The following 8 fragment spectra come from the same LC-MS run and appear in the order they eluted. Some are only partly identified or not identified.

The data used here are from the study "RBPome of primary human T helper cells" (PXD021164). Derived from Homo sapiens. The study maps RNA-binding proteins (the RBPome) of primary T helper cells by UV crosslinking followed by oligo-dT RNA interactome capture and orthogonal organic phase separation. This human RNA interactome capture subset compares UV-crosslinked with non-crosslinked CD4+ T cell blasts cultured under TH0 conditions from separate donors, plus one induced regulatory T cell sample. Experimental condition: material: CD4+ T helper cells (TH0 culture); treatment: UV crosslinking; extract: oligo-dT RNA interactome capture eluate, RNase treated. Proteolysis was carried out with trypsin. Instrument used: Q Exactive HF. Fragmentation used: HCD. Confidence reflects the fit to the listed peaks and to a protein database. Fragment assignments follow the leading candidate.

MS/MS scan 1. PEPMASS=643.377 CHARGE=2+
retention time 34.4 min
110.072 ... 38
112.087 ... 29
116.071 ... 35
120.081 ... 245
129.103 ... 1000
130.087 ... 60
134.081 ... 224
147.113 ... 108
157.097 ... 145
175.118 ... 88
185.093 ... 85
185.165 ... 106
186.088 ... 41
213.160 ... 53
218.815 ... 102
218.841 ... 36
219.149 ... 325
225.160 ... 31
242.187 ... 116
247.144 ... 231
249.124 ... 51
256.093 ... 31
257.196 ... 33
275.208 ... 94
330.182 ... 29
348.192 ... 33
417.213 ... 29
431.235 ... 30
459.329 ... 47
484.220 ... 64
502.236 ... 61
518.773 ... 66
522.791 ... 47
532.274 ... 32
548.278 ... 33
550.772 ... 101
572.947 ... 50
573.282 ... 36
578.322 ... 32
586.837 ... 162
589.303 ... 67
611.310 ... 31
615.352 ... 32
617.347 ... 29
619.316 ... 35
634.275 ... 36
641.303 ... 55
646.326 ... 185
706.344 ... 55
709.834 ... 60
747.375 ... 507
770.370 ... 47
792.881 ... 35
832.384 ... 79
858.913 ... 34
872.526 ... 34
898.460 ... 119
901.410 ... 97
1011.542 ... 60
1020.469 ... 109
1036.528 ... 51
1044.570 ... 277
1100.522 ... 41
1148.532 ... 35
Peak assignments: 147.11 -> y1+ +K | 275.21 -> y2+ +K | 459.33 -> y4+ +AI | 872.53 -> y7+ +D[Carbamidomethyl]LQ | 1044.57 -> y9+ +GD | 522.79 -> y9++ | 586.84 -> y10++ +K | 242.19 -> b2+ +LK | 898.46 -> b8+ | 1011.54 -> b9+ +I | 129.10 -> y1-H2O+ | 130.09 -> y1-NH3+ | 257.20 -> y2-H2O+ | 578.32 -> y10-NH3++ | 225.16 -> b2-NH3+
Plausible peptides:
1) LKGDD[Carbamidomethyl]LQAIKK | moderate, 65%
2) LKGD[Carbamidomethyl]DLQAIKK | very weak, 5%
The site of the modification is ambiguous.
Precursor neutral mass: 1284.739 Da

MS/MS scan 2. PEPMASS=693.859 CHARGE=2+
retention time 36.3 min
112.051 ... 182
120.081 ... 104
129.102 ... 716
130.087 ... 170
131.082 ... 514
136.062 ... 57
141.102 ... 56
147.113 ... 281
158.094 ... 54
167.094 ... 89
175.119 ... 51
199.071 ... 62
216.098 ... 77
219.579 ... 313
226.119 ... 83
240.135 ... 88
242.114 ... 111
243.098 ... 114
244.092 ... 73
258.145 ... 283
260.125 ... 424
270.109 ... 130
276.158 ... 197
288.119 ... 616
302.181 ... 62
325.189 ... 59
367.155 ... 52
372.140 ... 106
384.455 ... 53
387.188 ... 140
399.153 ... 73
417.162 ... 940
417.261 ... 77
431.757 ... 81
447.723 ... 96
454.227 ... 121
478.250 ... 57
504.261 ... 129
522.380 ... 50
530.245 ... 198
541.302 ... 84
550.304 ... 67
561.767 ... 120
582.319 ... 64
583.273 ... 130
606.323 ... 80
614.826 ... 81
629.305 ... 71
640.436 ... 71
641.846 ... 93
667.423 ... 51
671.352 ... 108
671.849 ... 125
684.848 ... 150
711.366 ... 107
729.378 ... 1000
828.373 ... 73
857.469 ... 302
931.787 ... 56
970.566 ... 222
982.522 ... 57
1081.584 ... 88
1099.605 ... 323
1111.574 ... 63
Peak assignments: 147.11 -> y1+ +K | 276.16 -> y2+ +E | 504.26 -> y4+ +VE | 729.38 -> y6+ +PQ | 857.47 -> y7+ +K | 970.57 -> y8+ +L | 1099.61 -> y9+ +E | 550.30 -> y9++ | 614.83 -> y10++ +E | 288.12 -> b2+ +[Carbamidomethyl]-TE | 417.16 -> b3+ +E | 530.25 -> b4+ +L | 982.52 -> b8+ | 1111.57 -> b9+ +E | 129.10 -> y1-H2O+ | 130.09 -> y1-NH3+ | 258.15 -> y2-H2O+ | 387.19 -> y3-H2O+ | 711.37 -> y6-H2O+ | 1081.58 -> y9-H2O+ | 541.30 -> y9-H2O++ | 270.11 -> b2-H2O+ | 399.15 -> b3-H2O+ | 131.08 -> a1+ | 260.13 -> a2+ | 684.85 -> parent-H2O++ | 226.12 -> PQ internal | 325.19 -> PQV internal | 454.23 -> PQVE internal | 583.27 -> PQVEE internal
Plausible peptides:
1) [Carbamidomethyl]-TEELKPQVEEK | weak, 55%
2) TE[Carbamidomethyl]ELKPQVEEK | very weak, 15%
The site of the modification is ambiguous.
Precursor neutral mass: 1385.703 Da

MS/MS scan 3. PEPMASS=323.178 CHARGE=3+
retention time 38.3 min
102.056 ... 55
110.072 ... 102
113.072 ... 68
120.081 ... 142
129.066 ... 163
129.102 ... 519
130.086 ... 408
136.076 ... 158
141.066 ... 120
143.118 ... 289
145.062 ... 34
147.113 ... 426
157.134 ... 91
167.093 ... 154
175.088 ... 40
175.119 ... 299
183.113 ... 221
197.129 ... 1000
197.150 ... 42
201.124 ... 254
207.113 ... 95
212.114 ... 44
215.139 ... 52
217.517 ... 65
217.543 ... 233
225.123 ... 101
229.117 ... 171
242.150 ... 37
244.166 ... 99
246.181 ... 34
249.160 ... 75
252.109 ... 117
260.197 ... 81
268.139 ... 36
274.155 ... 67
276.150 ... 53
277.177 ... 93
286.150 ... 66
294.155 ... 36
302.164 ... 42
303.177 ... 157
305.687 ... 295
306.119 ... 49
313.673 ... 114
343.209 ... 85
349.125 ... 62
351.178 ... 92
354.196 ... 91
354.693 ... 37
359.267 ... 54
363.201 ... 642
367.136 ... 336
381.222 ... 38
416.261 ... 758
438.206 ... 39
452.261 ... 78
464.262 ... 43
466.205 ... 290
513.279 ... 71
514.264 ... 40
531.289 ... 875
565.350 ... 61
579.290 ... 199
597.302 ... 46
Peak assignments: 147.11 -> y1+ +K | 260.20 -> y2+ +L | 359.27 -> y3+ +V | 277.18 -> y4++ +H[Carbamidomethyl] | 305.69 -> y5++ +G | 363.20 -> y6++ +D | 129.10 -> y1-H2O+ | 130.09 -> y1-NH3+ | 354.20 -> y6-H2O++ | 225.12 -> b2-H2O+ | 102.06 -> a1+ | 215.14 -> a2+ | 351.18 -> GH[Carbamidomethyl]V internal | 367.14 -> DGH[Carbamidomethyl] internal | 464.26 -> GH[Carbamidomethyl]VL internal | 466.21 -> DGH[Carbamidomethyl]V internal | 110.07 -> imm(H)
Plausible peptides:
1) ELDGH[Carbamidomethyl]VLK | strong, 90%
Cleavages seen: 6 of 7; Precursor neutral mass: 966.512 Da

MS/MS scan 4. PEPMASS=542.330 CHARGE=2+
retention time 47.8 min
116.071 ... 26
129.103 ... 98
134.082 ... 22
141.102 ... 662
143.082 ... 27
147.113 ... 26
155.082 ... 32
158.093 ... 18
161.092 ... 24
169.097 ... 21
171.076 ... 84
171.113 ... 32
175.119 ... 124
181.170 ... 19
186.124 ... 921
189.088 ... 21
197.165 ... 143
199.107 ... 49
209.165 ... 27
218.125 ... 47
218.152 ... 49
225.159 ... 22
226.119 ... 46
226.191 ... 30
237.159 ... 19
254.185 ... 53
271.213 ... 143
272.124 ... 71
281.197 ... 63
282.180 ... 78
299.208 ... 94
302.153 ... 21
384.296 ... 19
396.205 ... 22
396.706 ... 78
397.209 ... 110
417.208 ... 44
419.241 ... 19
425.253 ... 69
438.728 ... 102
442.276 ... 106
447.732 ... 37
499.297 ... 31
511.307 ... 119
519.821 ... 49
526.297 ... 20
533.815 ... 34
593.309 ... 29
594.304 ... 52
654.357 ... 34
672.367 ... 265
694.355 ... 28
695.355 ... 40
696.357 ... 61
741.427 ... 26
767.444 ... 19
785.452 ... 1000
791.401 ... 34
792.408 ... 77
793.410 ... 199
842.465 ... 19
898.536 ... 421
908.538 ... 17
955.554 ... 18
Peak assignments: 175.12 -> y1+ +R | 442.28 -> y4+ +PGI | 672.37 -> y6+ +ET | 785.45 -> y7+ +I | 898.54 -> y8+ +I | 186.12 -> b1+ +[Carbamidomethyl]-K | 299.21 -> b2+ +I | 158.09 -> y1-NH3+ | 425.25 -> y4-NH3+ | 526.30 -> y5-NH3+ | 654.36 -> y6-H2O+ | 767.44 -> y7-H2O+ | 281.20 -> b2-H2O+ | 282.18 -> b2-NH3+ | 271.21 -> a2+ | 384.30 -> a3+ | 533.82 -> parent-NH3++ | 155.08 -> PG internal | 171.11 -> GI internal | 199.11 -> TP internal
Plausible peptides:
1) [Carbamidomethyl]-KIIETPGIR | moderate, 65%
2) K[Carbamidomethyl]IIETPGIR | very weak, 25%
The site of the modification is ambiguous.
Protein match: Leucine-rich PPR motif-containing protein, mitochondrial (LRPPRC, P42704); Precursor neutral mass: 1082.645 Da

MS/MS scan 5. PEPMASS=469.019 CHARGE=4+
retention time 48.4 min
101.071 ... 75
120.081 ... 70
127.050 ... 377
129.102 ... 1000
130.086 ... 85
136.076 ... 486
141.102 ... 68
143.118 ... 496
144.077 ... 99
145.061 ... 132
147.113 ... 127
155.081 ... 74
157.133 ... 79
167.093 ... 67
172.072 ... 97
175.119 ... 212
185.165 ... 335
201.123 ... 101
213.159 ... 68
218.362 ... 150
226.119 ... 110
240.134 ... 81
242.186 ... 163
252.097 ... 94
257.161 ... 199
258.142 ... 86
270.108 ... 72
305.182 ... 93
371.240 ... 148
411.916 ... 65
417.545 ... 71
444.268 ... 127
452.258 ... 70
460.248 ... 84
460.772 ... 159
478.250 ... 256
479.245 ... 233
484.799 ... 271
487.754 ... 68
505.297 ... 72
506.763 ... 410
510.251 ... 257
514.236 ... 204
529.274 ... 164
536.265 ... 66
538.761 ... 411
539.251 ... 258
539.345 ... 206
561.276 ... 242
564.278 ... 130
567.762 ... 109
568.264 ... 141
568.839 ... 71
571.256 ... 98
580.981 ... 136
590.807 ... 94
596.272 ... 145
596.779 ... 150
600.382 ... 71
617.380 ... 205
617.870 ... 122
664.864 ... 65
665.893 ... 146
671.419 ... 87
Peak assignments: 175.12 -> y1+ +R | 371.24 -> y3+ +PV | 600.38 -> y5+ +TK | 671.42 -> y6+ +A | 484.80 -> y9++ +PSI | 568.84 -> y11++ +PA | 411.92 -> y12+++ +P | 665.89 -> y13++ +P | 444.27 -> y13+++ | 257.16 -> y2-NH3+ | 129.10 -> a1+ | 258.14 -> a2+
Plausible peptides:
1) [Carbamidomethyl]-VEEKPPPAPSIATKPVR | very weak, 35%
2) VE[Carbamidomethyl]EKPPPAPSIATKPVR | very weak, 15%
3) VEE[Carbamidomethyl]KPPPAPSIATKPVR | very weak, 15%
The site of the modification is ambiguous.
Precursor neutral mass: 1872.047 Da

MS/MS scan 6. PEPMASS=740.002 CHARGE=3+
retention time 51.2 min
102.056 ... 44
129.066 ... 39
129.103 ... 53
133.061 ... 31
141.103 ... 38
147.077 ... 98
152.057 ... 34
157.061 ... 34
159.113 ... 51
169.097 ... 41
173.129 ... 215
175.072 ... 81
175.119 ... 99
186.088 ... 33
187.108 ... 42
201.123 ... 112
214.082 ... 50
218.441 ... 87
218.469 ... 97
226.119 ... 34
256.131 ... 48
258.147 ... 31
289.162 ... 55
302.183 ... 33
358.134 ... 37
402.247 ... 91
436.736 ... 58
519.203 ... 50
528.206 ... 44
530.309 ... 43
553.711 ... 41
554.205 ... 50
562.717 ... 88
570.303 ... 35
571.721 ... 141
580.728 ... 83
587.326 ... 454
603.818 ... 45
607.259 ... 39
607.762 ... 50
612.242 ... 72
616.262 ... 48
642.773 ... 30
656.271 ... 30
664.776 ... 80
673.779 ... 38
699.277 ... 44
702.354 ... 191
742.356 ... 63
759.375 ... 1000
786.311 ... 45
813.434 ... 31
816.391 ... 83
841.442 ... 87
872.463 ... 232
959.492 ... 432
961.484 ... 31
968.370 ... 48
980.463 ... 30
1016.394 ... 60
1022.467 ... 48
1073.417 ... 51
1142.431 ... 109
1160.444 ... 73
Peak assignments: 175.12 -> y1+ +R | 289.16 -> y2+ +N | 402.25 -> y3+ +L | 530.31 -> y4+ +Q | 587.33 -> y5+ +G | 702.35 -> y6+ +D | 759.38 -> y7+ +G | 872.46 -> y8+ +L | 436.74 -> y8++ | 959.49 -> y9+ +S | 1022.47 -> y20++ | 175.07 -> b2+ +SS | 699.28 -> b7+ | 786.31 -> b8+ +S | 1016.39 -> b10+ +TE | 1073.42 -> b11+ +G | 1160.44 -> b12+ +S | 580.73 -> b12++ | 673.78 -> b14++ +VS | 570.30 -> y5-NH3+ | 742.36 -> y7-NH3+ | 157.06 -> b2-H2O+ | 214.08 -> b3-H2O+ | 358.13 -> b5-H2O+ | 528.21 -> b11-H2O++ | 1142.43 -> b12-H2O+ | 571.72 -> b12-H2O++ | 664.78 -> b14-H2O++ | 147.08 -> a2+ | 159.11 -> SV-CO internal | 169.10 -> SV-H2O internal | 173.13 -> SL-CO internal | 186.09 -> GQ internal | 187.11 -> SV internal | 201.12 -> SL internal | 258.15 -> SLG internal | 102.06 -> imm(E)
Plausible peptides:
1) SSGGSEH[Carbamidomethyl]STEGSVSLGDGQLNR | weak, 55%
2) SSGGSE[Carbamidomethyl]HSTEGSVSLGDGQLNR | very weak, 20%
The site of the modification is ambiguous.
Precursor neutral mass: 2216.984 Da

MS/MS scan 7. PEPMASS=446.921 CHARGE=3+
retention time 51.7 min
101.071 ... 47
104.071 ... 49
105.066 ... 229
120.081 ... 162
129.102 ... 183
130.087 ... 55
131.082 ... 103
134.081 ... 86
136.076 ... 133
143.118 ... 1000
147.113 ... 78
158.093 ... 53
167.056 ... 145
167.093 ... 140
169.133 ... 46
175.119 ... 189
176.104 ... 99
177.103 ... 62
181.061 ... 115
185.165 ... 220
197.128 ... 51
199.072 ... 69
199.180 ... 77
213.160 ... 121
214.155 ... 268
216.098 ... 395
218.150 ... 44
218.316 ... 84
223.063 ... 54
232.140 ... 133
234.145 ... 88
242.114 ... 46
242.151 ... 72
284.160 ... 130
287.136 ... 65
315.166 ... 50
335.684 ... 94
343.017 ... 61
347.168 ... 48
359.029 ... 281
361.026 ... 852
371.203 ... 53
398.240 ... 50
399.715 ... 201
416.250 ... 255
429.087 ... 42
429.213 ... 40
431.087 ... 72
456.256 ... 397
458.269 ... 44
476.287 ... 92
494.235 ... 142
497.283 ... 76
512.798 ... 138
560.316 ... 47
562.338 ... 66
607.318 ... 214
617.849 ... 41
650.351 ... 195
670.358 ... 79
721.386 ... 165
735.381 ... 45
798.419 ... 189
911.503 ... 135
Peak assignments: 175.12 -> y1+ +R | 476.29 -> y4+ +SIT | 670.36 -> y5+ +H[Carbamidomethyl] | 335.68 -> y5++ | 371.20 -> y6++ +A | 798.42 -> y7+ +G | 399.72 -> y7++ | 911.50 -> y8+ +L | 456.26 -> y8++ | 512.80 -> y9++ +I | 562.34 -> y10++ +V | 216.10 -> b2+ +SQ | 315.17 -> b3+ +V | 158.09 -> y1-NH3+ | 458.27 -> y4-H2O+ | 617.85 -> y11-NH3++ | 199.07 -> b2-NH3+ | 242.15 -> LGA internal | 101.07 -> imm(Q)
Plausible peptides:
1) SQVILGAH[Carbamidomethyl]SITR | strong, 90%
Cleavages seen: 8 of 11; Protein match: Granzyme A (GZMA, P12544); Precursor neutral mass: 1337.741 Da

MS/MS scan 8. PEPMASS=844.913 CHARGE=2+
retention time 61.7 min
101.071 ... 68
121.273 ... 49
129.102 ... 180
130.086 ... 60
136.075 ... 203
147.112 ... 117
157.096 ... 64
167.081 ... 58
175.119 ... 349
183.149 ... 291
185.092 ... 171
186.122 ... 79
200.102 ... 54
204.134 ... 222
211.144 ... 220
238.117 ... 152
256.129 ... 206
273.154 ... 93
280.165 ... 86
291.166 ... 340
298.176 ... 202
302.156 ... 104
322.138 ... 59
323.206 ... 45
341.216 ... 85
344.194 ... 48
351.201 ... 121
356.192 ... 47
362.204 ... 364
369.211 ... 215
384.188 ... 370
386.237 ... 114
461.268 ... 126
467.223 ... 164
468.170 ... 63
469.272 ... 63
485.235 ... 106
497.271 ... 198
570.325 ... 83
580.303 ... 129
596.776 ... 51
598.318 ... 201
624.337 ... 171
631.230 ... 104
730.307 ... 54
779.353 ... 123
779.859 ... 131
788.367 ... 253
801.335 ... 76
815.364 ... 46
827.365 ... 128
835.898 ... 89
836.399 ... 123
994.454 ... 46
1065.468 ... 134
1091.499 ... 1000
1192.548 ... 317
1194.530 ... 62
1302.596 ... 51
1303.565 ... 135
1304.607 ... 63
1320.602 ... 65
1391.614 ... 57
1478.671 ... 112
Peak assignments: 147.11 -> y1+ +K | 204.13 -> y2+ +G | 291.17 -> y3+ +S | 362.20 -> y4+ +A | 461.27 -> y5+ +V | 624.34 -> y6+ +Y | 994.45 -> y10+ | 1091.50 -> y11+ +P | 1192.55 -> y12+ +T | 596.78 -> y12++ | 1320.60 -> y13+ +Q | 1478.67 -> y15+ +SA | 788.37 -> y16++ +P | 211.14 -> b2+ +LP | 298.18 -> b3+ +S | 369.21 -> b4+ +A | 497.27 -> b5+ +Q | 598.32 -> b6+ +T | 129.10 -> y1-H2O+ | 130.09 -> y1-NH3+ | 186.12 -> y2-H2O+ | 273.15 -> y3-H2O+ | 344.19 -> y4-H2O+ | 1302.60 -> y13-H2O+ | 1303.57 -> y13-NH3+ | 779.35 -> y16-H2O++ | 779.86 -> y16-NH3++ | 280.17 -> b3-H2O+ | 351.20 -> b4-H2O+ | 580.30 -> b6-H2O+ | 183.15 -> a2+ | 341.22 -> a4+ | 570.33 -> a6+ | 835.90 -> parent-H2O++ | 836.40 -> parent-NH3++ | 157.10 -> PS-CO internal | 167.08 -> PS-H2O internal | 185.09 -> PS internal | 200.10 -> AQ internal | 238.12 -> PSA-H2O internal | 256.13 -> PSA internal | 384.19 -> PSAQ internal | 468.17 -> PN[Ammonia-loss]GTD internal | 485.24 -> PSAQT internal | 101.07 -> imm(Q) | 136.08 -> imm(Y)
Plausible peptides:
1) LPSAQTPN[Ammonia-loss]GTDYVASGK | moderate, 70%
Precursor neutral mass: 1687.811 Da